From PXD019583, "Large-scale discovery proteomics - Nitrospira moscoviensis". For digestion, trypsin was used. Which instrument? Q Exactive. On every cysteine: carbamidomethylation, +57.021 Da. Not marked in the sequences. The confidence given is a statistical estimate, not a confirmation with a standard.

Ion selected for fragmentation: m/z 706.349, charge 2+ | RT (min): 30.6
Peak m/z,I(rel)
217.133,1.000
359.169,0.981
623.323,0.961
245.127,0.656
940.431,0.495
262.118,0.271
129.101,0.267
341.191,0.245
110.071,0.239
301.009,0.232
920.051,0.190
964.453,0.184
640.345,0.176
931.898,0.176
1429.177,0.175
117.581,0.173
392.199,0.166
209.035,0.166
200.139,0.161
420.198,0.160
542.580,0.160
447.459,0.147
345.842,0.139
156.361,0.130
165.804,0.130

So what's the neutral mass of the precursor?
1410.683 Da = 2 × (m/z − 1.00728).

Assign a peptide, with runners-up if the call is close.
PFNITTDPNAHGK 0.99

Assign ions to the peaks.
| m/z | ion |
|---|---|
| 341.191 | y3 |
| 623.323 | y6 |
| 420.198 | y8++ |
| 245.127 | b2 |
| 359.169 | b3 |
| 129.101 | y1-H2O |
| 217.133 | a2 |
| 262.118 | int FN |
| 110.071 | immonium H |

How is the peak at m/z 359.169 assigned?
The signal at m/z 359.169 is annotated b3: the first 3 residues (PFN), charge 1+.